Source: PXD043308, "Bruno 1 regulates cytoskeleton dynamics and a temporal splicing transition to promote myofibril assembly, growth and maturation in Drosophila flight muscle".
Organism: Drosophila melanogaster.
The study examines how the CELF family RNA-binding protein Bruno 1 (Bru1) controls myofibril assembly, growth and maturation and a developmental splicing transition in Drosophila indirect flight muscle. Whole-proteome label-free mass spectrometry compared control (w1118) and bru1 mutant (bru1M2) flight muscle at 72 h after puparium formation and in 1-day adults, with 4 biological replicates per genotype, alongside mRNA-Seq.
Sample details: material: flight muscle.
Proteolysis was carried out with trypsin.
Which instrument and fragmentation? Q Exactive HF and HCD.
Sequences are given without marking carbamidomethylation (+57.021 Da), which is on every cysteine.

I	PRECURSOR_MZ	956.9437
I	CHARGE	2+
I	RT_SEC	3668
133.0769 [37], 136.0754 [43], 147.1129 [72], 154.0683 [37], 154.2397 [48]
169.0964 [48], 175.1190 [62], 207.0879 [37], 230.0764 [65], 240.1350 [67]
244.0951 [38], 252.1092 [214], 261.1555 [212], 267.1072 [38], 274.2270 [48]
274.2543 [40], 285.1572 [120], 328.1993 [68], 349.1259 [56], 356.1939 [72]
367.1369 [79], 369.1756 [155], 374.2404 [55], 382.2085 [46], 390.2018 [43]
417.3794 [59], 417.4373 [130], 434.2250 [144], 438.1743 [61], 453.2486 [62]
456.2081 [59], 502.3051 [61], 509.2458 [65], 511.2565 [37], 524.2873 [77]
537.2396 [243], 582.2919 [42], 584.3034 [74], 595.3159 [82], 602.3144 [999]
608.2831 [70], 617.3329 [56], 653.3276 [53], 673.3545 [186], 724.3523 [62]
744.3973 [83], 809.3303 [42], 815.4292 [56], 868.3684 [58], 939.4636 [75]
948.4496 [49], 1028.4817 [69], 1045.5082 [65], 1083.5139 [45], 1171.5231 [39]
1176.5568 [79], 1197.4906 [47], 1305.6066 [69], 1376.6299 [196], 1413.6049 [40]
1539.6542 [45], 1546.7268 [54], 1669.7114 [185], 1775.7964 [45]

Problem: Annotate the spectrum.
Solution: 147.11 y_1, 261.16 y_2, 374.24 y_3, 502.31 y_4, 617.33 y_5, 1045.51 y_9, 1176.56 y_10, 1305.61 y_11, 1376.63 y_12, 1546.73 y_14, 1775.80 y_16, 252.11 b_2, 367.14 b_3, 438.17 b_4, 537.24 b_5, 608.28 b_6, 868.37 b_8, 1197.49 b_11, 1539.65 b_14, 1028.48 y_9-NH3, 349.13 b_3-H2O, 509.25 a_5, 356.19 internal QLN

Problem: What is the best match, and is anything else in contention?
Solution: HNDAVAEMAEQ[Deamidated]VDQLNK (95%)